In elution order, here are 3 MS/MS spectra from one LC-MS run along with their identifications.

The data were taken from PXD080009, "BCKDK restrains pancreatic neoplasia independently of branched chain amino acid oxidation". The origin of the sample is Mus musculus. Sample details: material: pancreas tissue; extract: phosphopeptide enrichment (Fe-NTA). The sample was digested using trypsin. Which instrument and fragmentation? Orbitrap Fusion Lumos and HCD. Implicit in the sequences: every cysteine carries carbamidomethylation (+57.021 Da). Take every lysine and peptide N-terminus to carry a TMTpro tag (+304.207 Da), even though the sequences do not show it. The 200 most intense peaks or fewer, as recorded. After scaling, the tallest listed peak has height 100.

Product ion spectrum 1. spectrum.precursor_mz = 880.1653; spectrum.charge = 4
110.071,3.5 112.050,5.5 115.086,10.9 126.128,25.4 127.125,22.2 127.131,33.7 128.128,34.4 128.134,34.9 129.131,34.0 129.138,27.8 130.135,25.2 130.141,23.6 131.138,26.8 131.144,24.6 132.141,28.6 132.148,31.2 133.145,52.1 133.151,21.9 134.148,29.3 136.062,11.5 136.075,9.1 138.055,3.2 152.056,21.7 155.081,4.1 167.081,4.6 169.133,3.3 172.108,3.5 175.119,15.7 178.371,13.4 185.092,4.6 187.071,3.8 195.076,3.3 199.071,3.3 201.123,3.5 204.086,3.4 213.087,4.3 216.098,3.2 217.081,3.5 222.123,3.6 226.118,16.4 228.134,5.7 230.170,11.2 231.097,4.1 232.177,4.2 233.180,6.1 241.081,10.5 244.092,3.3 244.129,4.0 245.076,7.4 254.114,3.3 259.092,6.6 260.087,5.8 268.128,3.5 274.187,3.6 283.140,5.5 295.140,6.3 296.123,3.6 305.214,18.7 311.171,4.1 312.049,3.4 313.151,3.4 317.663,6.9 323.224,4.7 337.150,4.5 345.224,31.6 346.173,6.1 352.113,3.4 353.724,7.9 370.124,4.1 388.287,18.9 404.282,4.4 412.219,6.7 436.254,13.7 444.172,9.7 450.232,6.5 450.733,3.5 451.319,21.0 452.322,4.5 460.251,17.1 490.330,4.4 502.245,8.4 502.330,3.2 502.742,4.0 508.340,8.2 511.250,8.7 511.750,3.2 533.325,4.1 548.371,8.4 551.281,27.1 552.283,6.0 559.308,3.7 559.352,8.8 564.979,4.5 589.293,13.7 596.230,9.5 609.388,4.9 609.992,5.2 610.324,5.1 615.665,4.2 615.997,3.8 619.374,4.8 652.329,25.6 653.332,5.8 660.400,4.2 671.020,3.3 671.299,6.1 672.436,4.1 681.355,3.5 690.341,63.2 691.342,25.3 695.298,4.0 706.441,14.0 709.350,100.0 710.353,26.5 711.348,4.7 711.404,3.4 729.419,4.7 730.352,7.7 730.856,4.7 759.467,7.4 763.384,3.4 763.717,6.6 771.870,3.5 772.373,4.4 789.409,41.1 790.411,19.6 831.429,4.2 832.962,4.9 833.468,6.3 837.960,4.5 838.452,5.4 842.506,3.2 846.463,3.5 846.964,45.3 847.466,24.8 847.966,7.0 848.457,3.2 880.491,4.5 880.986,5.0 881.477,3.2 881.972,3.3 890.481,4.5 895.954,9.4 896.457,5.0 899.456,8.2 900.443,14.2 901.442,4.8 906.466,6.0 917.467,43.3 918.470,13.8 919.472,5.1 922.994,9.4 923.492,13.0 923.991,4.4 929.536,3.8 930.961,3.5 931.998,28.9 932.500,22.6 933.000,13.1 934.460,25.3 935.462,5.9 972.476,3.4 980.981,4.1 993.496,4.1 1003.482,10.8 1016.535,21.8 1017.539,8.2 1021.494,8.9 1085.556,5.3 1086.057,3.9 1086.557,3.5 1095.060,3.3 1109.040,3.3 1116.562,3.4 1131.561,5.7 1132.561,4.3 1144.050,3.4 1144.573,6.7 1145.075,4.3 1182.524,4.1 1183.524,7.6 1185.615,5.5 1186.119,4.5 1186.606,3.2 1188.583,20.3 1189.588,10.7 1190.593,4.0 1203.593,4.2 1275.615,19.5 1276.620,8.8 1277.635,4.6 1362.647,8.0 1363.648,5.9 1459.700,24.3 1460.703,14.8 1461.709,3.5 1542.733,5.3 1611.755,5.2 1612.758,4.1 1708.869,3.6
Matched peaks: 709.350 is b4, 690.341 is y6, 133.145 is tag reporter, 846.964 is b11-98(2+), 917.467 is y8, 789.409 is y7, 128.134 is tag reporter, 128.128 is tag reporter, 129.131 is tag reporter, 127.131 is tag reporter, 345.224 is y3, 132.148 is tag reporter, 134.148 is tag reporter, 132.141 is tag reporter, 129.138 is tag reporter, 551.281 is b2, 131.138 is tag reporter, 710.353 is b4 iso1, 652.329 is b3, 126.128 is tag reporter, 934.460 is b6, 691.342 is y6 iso1, 130.135 is tag reporter, 847.466 is b11-98(2+) iso1, 131.144 is tag reporter, 1459.700 is y14, 130.141 is tag reporter, 127.125 is tag reporter, 133.151 is tag reporter, 1016.535 is y9, 1188.583 is y11, 790.411 is y7 iso1, 1275.615 is y12, 305.214 is tag ion, 460.251 is y4, 226.118 is PQ internal, 175.119 is y1, 1460.703 is y14 iso1, 900.443 is y8-17, 918.470 is y8 iso1, 436.254 is b1, 589.293 is y5, 1003.482 is b7-18, 1189.588 is y11 iso1, 444.172 is PSSGD internal, 895.954 is b11(2+), 1021.494 is b7, 1276.620 is y12 iso1, 1017.539 is y9 iso1, 899.456 is y8-18, 1362.647 is y13, 730.352 is y14(2+), 1183.524 is y19-18(2+), 245.076 is ED internal, 847.966 is b11-98(2+) iso2, 450.232 is y8-18(2+), 295.140 is PQS-18 internal, 906.466 is a6, 552.283 is b2 iso1, 1363.648 is y13 iso1, 935.462 is b6 iso1, 260.087 is SGD internal, 653.332 is b3 iso1, 1131.561 is y10, 228.134 is VQ internal, 283.140 is GPQ internal, 1542.733 is y15-98, 919.472 is y8 iso2, 896.457 is b11(2+) iso1, 901.442 is y8-17 iso1, 730.856 is y14(2+) iso1, 167.081 is PS-18 internal, 185.092 is PS internal, 890.481 is b12-98(2+), 490.330 is GK internal, 772.373 is y15-98(2+) iso1, 1132.561 is y10 iso1, 213.087 is TE-18 internal, 1203.593 is b9-98, 993.496 is a7, 231.097 is TE internal, 155.081 is GP internal, 980.981 is b13-98(2+), 1190.593 is y11 iso2, 187.071 is DA internal, 274.187 is y2, 681.355 is a4, 930.961 is b12-17(2+), 217.081 is DT internal, 450.733 is y8-18(2+) iso1, 1461.709 is y14 iso2, 201.123 is SL internal, 771.870 is y15-98(2+), 1116.562 is b8-18, 313.151 is PQS internal, 199.071 is DT-18 internal, 1109.040 is y18(2+), 216.098 is QS internal
Matches:
* MDTGPQSLS[Phospho]GKST[Phospho]PSSGDVQVTEDAVR, probability 0.85
* MDTGPQSLSGKS[Phospho]T[Phospho]PSSGDVQVTEDAVR, probability 0.05
Positional isomers that this scan does not fully resolve.

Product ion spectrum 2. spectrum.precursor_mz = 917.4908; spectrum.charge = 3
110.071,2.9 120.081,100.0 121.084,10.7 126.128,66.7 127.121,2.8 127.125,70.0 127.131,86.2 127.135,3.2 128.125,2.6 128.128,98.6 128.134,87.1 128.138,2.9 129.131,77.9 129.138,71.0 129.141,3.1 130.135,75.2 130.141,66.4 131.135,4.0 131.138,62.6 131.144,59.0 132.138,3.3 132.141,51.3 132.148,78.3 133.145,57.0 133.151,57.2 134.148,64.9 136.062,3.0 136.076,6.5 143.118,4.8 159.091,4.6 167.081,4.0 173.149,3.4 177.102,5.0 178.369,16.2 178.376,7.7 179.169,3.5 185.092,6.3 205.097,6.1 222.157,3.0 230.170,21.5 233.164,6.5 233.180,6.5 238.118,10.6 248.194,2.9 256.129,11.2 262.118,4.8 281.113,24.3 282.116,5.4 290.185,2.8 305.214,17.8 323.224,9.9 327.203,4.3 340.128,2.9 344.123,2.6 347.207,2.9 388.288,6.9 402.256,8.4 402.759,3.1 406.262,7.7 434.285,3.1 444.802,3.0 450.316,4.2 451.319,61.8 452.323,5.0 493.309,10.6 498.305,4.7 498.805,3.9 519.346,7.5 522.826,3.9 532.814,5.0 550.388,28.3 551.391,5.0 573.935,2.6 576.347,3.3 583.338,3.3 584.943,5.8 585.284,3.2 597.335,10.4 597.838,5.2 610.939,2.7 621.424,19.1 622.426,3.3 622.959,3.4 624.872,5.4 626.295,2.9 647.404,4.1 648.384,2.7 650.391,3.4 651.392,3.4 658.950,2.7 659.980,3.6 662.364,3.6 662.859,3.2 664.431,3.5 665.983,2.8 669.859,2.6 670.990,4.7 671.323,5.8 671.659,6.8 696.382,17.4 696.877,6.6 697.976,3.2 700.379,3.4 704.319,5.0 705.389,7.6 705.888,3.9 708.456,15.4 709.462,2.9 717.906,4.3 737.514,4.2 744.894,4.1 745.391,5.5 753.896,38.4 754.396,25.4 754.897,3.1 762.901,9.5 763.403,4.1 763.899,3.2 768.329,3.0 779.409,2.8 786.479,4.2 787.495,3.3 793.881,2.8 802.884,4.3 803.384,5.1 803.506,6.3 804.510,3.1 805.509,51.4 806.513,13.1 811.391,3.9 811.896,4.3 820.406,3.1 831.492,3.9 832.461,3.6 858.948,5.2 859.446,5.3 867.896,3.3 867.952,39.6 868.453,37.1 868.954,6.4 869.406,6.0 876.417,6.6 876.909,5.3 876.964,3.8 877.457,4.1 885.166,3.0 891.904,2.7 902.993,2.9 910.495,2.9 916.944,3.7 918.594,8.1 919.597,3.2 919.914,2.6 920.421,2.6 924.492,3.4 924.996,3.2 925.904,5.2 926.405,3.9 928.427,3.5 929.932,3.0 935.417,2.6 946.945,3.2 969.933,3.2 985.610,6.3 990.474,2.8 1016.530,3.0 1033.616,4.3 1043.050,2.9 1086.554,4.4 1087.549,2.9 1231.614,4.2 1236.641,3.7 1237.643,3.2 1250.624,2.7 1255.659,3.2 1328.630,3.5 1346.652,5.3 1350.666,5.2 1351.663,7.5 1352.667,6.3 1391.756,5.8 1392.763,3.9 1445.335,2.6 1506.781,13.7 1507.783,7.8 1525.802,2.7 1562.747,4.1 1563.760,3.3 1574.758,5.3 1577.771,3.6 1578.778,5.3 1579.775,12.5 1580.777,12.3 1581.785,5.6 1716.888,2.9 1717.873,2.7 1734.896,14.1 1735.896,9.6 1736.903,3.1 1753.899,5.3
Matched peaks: 120.081 is F immonium, 128.128 is tag reporter, 128.134 is tag reporter, 127.131 is tag reporter, 132.148 is tag reporter, 129.131 is tag reporter, 130.135 is tag reporter, 129.138 is tag reporter, 127.125 is tag reporter, 126.128 is tag reporter, 130.141 is tag reporter, 134.148 is tag reporter, 131.138 is tag reporter, 451.319 is y1, 131.144 is tag reporter, 133.151 is tag reporter, 133.145 is tag reporter, 805.509 is y5, 132.141 is tag reporter, 867.952 is b13-98(2+), 753.896 is b11-98(2+), 868.453 is b13-98(2+) iso1, 550.388 is y2, 754.396 is b11-98(2+) iso1, 621.424 is y3, 305.214 is tag ion, 696.382 is b10-98(2+), 708.456 is y4, 1734.896 is b13-98, 1506.781 is b11-98, 806.513 is y5 iso1, 256.129 is PSA internal, 121.084 is F immonium iso1, 238.118 is PSA-18 internal, 493.309 is b6-98(2+), 1735.896 is b13-98 iso1, 402.256 is b4(2+), 1507.783 is b11-98 iso1, 406.262 is b1, 519.346 is b2, 868.954 is b13-98(2+) iso2, 803.506 is b4, 185.092 is PS internal, 985.610 is b6-98, 205.097 is GF internal, 1391.756 is b10-98, 803.384 is b11(2+) iso1, 452.323 is y1 iso1, 177.102 is GF-28 internal, 551.391 is y2 iso1, 802.884 is b11(2+), 1033.616 is y7, 786.479 is b4-17, 647.404 is b3, 167.081 is PS-18 internal, 131.135 is tag reporter, 1392.763 is b10-98 iso1, 924.492 is b14-98(2+), 622.426 is y3 iso1, 132.138 is tag reporter, 787.495 is y5-18, 127.135 is tag reporter, 924.996 is b14-98(2+) iso1, 804.510 is b4 iso1, 129.141 is tag reporter, 1736.903 is b13-98 iso2, 402.759 is b4(2+) iso1, 754.897 is b11-98(2+) iso2, 1016.530 is b16-98(2+), 128.138 is tag reporter, 709.462 is y4 iso1, 127.121 is tag reporter, 793.881 is b11-18(2+), 128.125 is tag reporter
Matches:
* TLQRLS[Phospho]SGFDDIDLPSAVK, probability 0.95

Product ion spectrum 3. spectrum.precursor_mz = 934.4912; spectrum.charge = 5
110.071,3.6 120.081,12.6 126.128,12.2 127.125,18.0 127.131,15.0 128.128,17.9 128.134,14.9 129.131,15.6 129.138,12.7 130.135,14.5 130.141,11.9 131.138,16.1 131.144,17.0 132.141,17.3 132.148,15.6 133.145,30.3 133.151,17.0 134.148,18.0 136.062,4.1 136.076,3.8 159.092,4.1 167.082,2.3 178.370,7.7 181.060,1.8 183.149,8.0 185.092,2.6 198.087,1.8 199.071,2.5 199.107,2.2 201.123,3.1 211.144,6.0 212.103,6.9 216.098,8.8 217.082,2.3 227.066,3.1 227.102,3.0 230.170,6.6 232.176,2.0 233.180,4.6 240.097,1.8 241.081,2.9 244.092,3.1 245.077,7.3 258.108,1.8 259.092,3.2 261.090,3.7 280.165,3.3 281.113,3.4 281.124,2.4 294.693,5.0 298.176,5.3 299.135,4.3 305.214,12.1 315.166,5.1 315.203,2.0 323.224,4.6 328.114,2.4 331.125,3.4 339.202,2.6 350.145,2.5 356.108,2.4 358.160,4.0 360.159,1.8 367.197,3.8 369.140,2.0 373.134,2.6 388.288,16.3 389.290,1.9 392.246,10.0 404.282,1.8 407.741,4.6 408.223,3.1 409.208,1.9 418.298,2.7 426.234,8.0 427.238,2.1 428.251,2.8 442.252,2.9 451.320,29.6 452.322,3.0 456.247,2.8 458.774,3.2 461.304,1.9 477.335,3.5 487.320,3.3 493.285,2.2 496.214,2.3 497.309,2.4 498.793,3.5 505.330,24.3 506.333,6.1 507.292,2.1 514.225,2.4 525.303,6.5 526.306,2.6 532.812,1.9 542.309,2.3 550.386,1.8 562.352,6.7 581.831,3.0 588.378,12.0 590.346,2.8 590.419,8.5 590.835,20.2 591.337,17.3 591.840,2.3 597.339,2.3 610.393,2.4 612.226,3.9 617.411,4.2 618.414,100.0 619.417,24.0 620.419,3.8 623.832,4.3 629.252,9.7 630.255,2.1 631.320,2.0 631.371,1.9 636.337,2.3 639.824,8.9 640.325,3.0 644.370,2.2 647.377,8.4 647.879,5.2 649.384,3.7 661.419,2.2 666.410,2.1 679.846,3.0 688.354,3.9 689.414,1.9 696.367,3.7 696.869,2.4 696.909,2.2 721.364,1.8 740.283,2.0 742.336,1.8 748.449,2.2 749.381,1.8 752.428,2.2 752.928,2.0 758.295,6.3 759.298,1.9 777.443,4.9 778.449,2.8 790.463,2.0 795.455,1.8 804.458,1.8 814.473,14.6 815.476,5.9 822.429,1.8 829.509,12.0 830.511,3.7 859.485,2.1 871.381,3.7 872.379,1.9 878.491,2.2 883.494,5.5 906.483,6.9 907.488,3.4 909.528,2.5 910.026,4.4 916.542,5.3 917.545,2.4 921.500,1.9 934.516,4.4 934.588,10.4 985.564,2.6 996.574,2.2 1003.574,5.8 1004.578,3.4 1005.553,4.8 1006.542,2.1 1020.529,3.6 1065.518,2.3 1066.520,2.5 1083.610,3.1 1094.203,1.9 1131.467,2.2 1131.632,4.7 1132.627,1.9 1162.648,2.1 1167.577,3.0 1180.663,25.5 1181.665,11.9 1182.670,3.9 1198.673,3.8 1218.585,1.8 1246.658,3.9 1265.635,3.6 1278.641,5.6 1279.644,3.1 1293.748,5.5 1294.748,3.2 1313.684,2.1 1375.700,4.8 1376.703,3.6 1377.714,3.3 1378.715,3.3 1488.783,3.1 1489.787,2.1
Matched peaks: 618.414 is b3, 133.145 is tag reporter, 451.320 is y1, 1180.663 is y8-98, 505.330 is b2, 619.417 is b3 iso1, 590.835 is y8-98(2+), 127.125 is tag reporter, 134.148 is tag reporter, 128.128 is tag reporter, 132.141 is tag reporter, 591.337 is y8-98(2+) iso1, 131.144 is tag reporter, 133.151 is tag reporter, 131.138 is tag reporter, 129.131 is tag reporter, 132.148 is tag reporter, 127.131 is tag reporter, 128.134 is tag reporter, 814.473 is y4, 130.135 is tag reporter, 129.138 is tag reporter, 126.128 is tag reporter, 305.214 is tag ion, 829.509 is b5, 588.378 is y2, 130.141 is tag reporter, 1181.665 is y8-98 iso1, 392.246 is b1, 629.252 is PNSSQD internal, 639.824 is y8(2+), 216.098 is SQ internal, 590.419 is a3, 647.377 is y9-98(2+), 183.149 is LP-28 internal, 426.234 is QPLS internal, 245.077 is DE internal, 212.103 is PN internal, 562.352 is EK internal, 525.303 is PLSQV internal, 506.333 is b2 iso1, 211.144 is LP internal, 815.476 is y4 iso1, 1003.574 is b7, 1278.641 is y8, 1293.748 is y9-98, 883.494 is y5-98, 298.176 is PLS internal, 916.542 is b6, 647.879 is y9-98(2+) iso1, 315.166 is SQV internal, 294.693 is y2(2+), 777.443 is KSEQ internal, 1375.700 is b10, 1131.632 is b8, 407.741 is y4(2+), 910.026 is y14-98(2+) iso1, 299.135 is PNS internal, 358.160 is DEL internal, 1182.670 is y8-98 iso2, 1246.658 is b9, 620.419 is b3 iso2, 649.384 is EKS internal, 261.090 is ME internal, 696.367 is y9(2+), 830.511 is b5 iso1, 1376.703 is b10 iso1, 110.071 is H immonium, 477.335 is a2, 498.793 is y6-98(2+), 331.125 is SQD internal, 1004.578 is b7 iso1, 487.320 is b2-18, 280.165 is PLS-18 internal, 1377.714 is b10 iso2, 1378.715 is b10 iso3, 1294.748 is y9-98 iso1, 1279.644 is y8 iso1, 201.123 is LS internal, 1488.783 is b11, 227.066 is DE-18 internal, 1083.610 is y7-98, 244.092 is QD internal, 640.325 is y8(2+) iso1, 227.102 is PE internal, 452.322 is y1 iso1, 442.252 is y5-98(2+), 778.449 is KSEQ internal iso1, 428.251 is LSQV internal, 185.092 is PS internal, 985.564 is b7-18, 373.134 is QDE internal, 526.306 is PLSQV internal iso1, 339.202 is QPL internal, 199.071 is SE-18 internal, 909.528 is y14-98(2+), 917.545 is b6 iso1, 281.124 is PNS-18 internal, 514.225 is PNSSQ internal, 696.869 is y9(2+) iso1, 167.082 is PS-18 internal, 217.082 is SE internal, 591.840 is y8-98(2+) iso2, 542.309 is y7-98(2+), 661.419 is VEK internal, 199.107 is PE-28 internal, 996.574 is y6-98, 748.449 is VEKS internal, 696.909 is y10-98(2+), 630.255 is PNSSQD internal iso1, 427.238 is QPLS internal iso1, 1489.787 is b11 iso1, 790.463 is EVEK internal, 631.371 is EKS-18 internal, 1132.627 is b8 iso1, 804.458 is y12-98(2+), 360.159 is MEV internal, 198.087 is SQ-18 internal, 258.108 is EQ internal, 240.097 is EQ-18 internal
Matches:
* SLLPNSSQDELMEVEKSEQPLSQVLPSLS[Phospho]PEHK, probability 0.99